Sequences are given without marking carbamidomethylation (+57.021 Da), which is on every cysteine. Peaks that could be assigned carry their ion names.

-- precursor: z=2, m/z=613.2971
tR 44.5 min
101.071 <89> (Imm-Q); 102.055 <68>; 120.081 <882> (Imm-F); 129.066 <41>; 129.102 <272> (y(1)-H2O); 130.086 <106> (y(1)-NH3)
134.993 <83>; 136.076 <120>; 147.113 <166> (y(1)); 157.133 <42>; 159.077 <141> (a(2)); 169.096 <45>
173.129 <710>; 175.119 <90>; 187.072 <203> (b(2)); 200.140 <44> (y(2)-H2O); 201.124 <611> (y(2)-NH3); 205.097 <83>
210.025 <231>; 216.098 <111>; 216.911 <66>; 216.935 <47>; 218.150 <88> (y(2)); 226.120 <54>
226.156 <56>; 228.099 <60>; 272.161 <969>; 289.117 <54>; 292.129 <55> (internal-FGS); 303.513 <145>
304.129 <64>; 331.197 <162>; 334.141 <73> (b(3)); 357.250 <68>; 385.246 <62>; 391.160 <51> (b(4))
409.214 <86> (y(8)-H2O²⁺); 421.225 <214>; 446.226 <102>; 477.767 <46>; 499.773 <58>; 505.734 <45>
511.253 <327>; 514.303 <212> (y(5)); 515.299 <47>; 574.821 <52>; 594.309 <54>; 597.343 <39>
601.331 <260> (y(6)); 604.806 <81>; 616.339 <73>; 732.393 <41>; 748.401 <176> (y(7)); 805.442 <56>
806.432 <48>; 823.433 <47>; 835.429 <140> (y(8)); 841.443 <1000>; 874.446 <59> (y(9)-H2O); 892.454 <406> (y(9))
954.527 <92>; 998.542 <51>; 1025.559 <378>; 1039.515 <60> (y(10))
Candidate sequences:
* N(deam)AFGSFSPAQAK	0.98
Chemical formula: C55H80N14O18
Precursor mass error: +1.7 ppm
From protein: M3 family oligoendopeptidase (KB449_04610, A0ABT6TD37)

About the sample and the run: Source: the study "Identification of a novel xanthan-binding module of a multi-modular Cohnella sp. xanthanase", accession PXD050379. The analysed material came from Cohnella sp. The sample: strain: 56 VKM B-36720; genome: JAZDQE000000000; material: culture supernatant (secretome); extract: in-gel tryptic digest. The proteins had been digested by trypsin. Recorded with HCD fragmentation (instrument: Q Exactive HF).